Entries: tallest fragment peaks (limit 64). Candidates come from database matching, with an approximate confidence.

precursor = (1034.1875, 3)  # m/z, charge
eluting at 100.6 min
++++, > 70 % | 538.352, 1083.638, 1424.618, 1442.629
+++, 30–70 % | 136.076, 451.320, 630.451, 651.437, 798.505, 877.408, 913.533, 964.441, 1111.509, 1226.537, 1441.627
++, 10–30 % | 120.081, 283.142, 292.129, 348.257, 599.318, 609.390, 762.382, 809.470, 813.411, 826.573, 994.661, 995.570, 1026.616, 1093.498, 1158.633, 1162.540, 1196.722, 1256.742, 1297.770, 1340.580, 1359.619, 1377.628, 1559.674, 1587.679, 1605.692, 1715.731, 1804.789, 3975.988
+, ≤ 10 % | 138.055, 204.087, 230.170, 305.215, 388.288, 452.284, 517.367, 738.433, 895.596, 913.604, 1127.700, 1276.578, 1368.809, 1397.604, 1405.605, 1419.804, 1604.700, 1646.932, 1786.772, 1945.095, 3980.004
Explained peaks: 451.320 -> y1, 538.352 -> y2, 651.437 -> y3, 798.505 -> y4, 913.533 -> y5, 1026.616 -> y6, 1083.638 -> y7, 1196.722 -> y8, 1297.770 -> y9, 1368.809 -> y10, 452.284 -> b1, 599.318 -> b2, 762.382 -> b3, 877.408 -> b4, 964.441 -> b5, 1111.509 -> b6, 1226.537 -> b7, 1340.580 -> b8, 1441.627 -> b9, 1604.700 -> b10, 813.411 -> b4-64, 1093.498 -> b6-18, 1162.540 -> b7-64, 1276.578 -> b8-64, 1377.628 -> b9-64, 1715.731 -> b11-17, 1786.772 -> b12-17, 292.129 -> int. YQ, 120.081 -> imm(F), 136.076 -> imm(Y), 305.215 -> intact tag
Sequence: [TMTpro]-FM[Oxidation]YDSFDNTYQATIGIDFLSK[TMTpro], probability 99%
Mods: a TMTpro tag on the N-terminus, oxidation on M2 and a TMTpro tag on K21 | Intensity explained: 58% | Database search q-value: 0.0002 | Order not shown by the fragments: none

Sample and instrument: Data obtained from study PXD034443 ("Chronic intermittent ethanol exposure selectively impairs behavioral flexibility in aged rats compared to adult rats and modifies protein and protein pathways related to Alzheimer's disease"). The material is from Rattus norvegicus. Sample conditions: material: hippocampus; time: aged (70 weeks old at start); tmt mix: ethanol gavage and water gavage rats; fraction: 8. The digesting enzyme was trypsin. What were the spectra measured on? Q Exactive HF.